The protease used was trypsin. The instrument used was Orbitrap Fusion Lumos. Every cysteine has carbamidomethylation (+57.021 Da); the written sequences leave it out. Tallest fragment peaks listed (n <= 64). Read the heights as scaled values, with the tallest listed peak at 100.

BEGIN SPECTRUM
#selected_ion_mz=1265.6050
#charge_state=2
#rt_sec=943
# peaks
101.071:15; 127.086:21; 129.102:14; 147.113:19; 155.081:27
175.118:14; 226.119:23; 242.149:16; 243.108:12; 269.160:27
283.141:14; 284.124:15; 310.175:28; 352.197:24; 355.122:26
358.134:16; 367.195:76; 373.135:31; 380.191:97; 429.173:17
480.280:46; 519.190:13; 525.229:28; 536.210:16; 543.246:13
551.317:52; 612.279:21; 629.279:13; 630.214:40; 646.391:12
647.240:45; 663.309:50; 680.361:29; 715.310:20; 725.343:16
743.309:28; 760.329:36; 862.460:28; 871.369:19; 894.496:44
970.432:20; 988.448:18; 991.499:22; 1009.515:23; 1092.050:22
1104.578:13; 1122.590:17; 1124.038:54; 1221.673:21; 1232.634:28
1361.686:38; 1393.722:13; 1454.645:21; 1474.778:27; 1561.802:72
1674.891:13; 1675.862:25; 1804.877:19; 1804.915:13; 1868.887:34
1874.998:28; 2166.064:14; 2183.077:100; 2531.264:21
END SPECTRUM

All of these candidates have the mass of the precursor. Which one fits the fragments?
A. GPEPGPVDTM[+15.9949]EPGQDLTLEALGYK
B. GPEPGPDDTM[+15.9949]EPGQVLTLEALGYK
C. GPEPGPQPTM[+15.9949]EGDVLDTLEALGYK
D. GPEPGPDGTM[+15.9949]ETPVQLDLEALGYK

Choose C, GPEPGPQPTM[+15.9949]EGDVLDTLEALGYK. Matched ions (b and y): 11 for A, 10 for B, 15 for C and 9 for D.

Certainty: 0.99
Peak labels:
y1	147.113
y2	310.175
y3	367.195
y4	480.280
y5	551.317
y6	680.361
y8	894.496
y9	1009.515
y10	1122.590
y11	1221.673
y13	1393.722
y21++	1124.038
b2	155.081
b3	284.124
b7	663.309
y1-H2O	129.102
y9-H2O	991.499
y10-H2O	1104.578
y21-CH4SO	2183.077
y21-CH4SO++	1092.050
a2	127.086
int. ALG	242.149
int. GPQ	283.141
int. PGPQ	380.191
Imm-Q	101.071
Likely interfering peptide: EDQLGLSLLSLEQLESEETLKR/2 at m/z 1265.67, with y1 175.118, b3 373.135, y5 646.391, y7 862.460, y11 1361.686, y12 1474.778, y13 1561.802, y14 1674.891, y16 1874.998